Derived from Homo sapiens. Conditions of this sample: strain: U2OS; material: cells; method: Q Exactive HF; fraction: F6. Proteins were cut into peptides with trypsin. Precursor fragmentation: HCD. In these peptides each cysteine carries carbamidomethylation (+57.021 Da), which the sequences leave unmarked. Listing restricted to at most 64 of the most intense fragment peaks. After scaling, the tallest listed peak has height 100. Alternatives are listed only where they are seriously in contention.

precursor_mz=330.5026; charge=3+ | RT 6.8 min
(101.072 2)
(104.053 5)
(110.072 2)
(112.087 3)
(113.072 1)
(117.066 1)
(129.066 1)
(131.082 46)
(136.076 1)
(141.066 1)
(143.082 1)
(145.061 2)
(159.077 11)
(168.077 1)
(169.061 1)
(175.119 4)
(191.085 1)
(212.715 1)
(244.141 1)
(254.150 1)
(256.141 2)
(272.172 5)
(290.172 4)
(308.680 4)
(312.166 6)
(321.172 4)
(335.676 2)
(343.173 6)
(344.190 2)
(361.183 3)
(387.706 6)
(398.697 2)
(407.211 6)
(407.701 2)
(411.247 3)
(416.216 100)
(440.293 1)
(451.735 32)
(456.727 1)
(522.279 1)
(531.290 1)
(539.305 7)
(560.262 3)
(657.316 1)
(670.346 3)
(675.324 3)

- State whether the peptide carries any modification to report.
  None.

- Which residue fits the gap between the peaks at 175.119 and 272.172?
  The gap equals 97.053 and corresponds to proline (P), which has a residue mass of 97.053.

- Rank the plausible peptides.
  SAGSMQRPR
Confidence in the match: near certain
Not ruled out: -

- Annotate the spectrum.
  [(416.216, "y7²⁺"), (131.082, "a2"), (451.735, "y8²⁺"), (159.077, "b2"), (539.305, "y4-NH3"), (387.706, "y6²⁺"), (407.211, "y7-H2O²⁺"), (272.172, "y2"), (104.053, "imm(M)"), (175.119, "y1"), (670.346, "y5-NH3"), (411.247, "y3-NH3"), (112.087, "imm(R-NH3)"), (407.701, "y7-NH3²⁺"), (344.190, "y5²⁺"), (335.676, "y5-NH3²⁺"), (101.072, "imm(Q)"), (145.061, "int. GS"), (129.066, "int. AG"), (117.066, "int. GS-CO"), (141.066, "b2-H2O")]

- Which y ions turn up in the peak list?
  y1, y2, y5, y6, y7 and y8.